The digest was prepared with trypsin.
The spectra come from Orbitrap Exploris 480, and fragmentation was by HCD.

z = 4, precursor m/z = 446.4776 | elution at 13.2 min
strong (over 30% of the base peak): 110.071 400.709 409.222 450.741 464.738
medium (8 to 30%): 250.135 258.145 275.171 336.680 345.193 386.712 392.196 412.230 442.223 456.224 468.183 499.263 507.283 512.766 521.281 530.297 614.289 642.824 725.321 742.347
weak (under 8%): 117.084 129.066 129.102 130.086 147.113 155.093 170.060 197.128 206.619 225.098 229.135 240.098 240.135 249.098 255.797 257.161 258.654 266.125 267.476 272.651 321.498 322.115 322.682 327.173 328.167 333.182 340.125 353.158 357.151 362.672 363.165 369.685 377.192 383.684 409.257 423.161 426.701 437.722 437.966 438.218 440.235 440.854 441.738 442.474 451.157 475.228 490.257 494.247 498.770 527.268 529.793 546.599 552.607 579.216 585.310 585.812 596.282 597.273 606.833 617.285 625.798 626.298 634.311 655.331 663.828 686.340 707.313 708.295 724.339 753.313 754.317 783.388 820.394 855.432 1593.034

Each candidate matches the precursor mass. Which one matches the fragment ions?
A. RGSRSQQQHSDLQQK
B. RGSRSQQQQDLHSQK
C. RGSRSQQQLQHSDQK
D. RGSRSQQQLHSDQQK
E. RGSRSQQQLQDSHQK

E fits best. Matching the b and y ions to the spectrum gives 10 for A, 13 for B, 14 for C, 12 for D and 20 for E.

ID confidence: high
Peak annotations: b(8)^2+ (464.738), b(7)^2+ (400.709), Imm-H (110.071), b(6)^2+ (336.680), y(5) (614.289), b(9)^2+ (521.281), y(6)-NH3 (725.321), b(11)^2+ (642.824), y(4) (499.263), b(8)-NH3^2+ (456.224), y(6) (742.347), y(4)^2+ (250.135), int QDSH (468.183), y(2)-NH3 (258.145), b(9)-NH3^2+ (512.766), y(2) (275.171), precursor-NH3^4+ (442.223), b(7)-NH3^2+ (392.196), y(3) (412.230), b(12)^2+ (686.340), y(2)-H2O (257.161), int DSH (340.125), y(6)-H2O (724.339), b(5)^2+ (272.651), y(1)-H2O (129.102), b(4)^2+ (229.135), b(11)-NH3^2+ (634.311), int HQ (266.125), y(1)-NH3 (130.086), precursor-NH3^4+ isotope (442.474), y(3)^2+ (206.619), b(6)-NH3^2+ (328.167), b(7)^3+ (267.476), int SH (225.098), y(1) (147.113), int SHQ (353.158), y(5)-H2O (596.282), y(11)^2+ (663.828), y(7) (855.432), y(6)-NH3^2+ (363.165), b(10)^2+ (585.310), y(6)-H2O^2+ (362.672), b(5)-NH3 (527.268), int DSH-H2O (322.115), b(7)-NH3 (783.388), b(4)-NH3 (440.235), b(6)-NH3 (655.331)